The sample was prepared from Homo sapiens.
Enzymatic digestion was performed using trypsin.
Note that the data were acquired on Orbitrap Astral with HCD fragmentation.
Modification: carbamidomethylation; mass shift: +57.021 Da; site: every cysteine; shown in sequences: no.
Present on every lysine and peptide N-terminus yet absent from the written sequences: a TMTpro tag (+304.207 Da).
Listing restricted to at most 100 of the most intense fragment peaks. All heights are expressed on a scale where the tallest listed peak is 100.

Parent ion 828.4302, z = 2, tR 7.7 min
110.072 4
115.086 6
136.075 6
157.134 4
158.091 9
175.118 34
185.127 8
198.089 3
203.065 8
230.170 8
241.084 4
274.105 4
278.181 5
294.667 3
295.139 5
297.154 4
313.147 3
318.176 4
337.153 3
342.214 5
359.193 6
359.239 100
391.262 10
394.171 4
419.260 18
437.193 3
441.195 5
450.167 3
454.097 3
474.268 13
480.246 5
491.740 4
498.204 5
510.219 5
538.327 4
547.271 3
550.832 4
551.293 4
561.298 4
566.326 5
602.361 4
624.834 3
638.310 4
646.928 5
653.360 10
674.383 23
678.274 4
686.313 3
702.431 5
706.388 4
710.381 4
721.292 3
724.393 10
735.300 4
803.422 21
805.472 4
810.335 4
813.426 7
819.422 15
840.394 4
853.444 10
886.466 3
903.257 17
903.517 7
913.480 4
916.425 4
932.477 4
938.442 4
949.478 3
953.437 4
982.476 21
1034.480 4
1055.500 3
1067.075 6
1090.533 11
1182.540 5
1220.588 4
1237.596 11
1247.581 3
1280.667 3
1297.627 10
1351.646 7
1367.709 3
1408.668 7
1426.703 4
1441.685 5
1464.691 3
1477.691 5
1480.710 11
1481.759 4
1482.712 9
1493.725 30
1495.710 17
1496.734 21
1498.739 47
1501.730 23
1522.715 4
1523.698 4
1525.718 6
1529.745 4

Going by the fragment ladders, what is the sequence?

Precursor neutral mass is 1654.846 Da (m/z 828.4302, charge state 2+).

With water plus a proton (19.018) as the starting point, the y ladder from the C-terminus reads:
y1 175.118: +156.100 = R
y3 359.239: +184.121 = possibly A + L/I (order not shown)
y4 474.268: +115.029 = D
y5 561.298: +87.030 = S
y6 674.383: +113.085 = L/I
y7 803.422: +129.039 = E
y8 932.477: +129.055 = E
y10 1090.533: +158.056 = possibly A + S, or G + T (order not shown)
y11 1237.596: +147.063 = F
Beyond the last y ion, up to the whole peptide (MH+): 418.26 = N with the terminal +304.21

The b ladder begins at 1.007 (a proton) and is read from the N-terminus:
b1 419.260: +418.253 = N with the terminal +304.21
b2 566.326: +147.066 = F
b3 653.360: +87.034 = S
b4 724.393: +71.033 = A
b5 853.444: +129.051 = E
b6 982.476: +129.032 = E
b(n) 1297.627: +315.151 = an unresolved gap
b(n) 1481.759: +184.132 = possibly A + L/I (order not shown)
Remaining mass between the last b ion and MH+ - H2O: 156.08 = R

Sequence with mass gaps: NFSAEELSD(184.132 Da)R. Any L could be I.

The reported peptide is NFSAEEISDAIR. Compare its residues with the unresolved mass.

AI accounts for the 184.132 gap (calc. 184.121).
Its calculated mass is 1654.849 Da, and the precursor gives 1654.846.

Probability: 99%
Assigned peaks: 359.239: y3+ | 175.118: y1+ | 674.383: y6+ | 803.422: y7+ | 982.476: b6+ | 419.260: b1+ | 819.422: p-H2O++ | 474.268: y4+ | 1090.533: y10+ | 1237.596: y11+ | 853.444: b5+ | 653.360: b3+ | 1297.627: b9+ | 724.393: b4+ | 391.262: a1+ | 158.091: y1-NH3+ | 185.127: internal-AI | 203.065: internal-SD | 1351.646: b10-NH3+ | 342.214: y3-NH3+ | 566.326: b2+ | 706.388: b4-H2O+ | 932.477: y8+ | 561.298: y5+ | 538.327: a2+ | 157.134: internal-AI-CO | 1481.759: b11+ | 1220.588: y11-NH3+ | 274.105: internal-SDA | 1464.691: b11-NH3+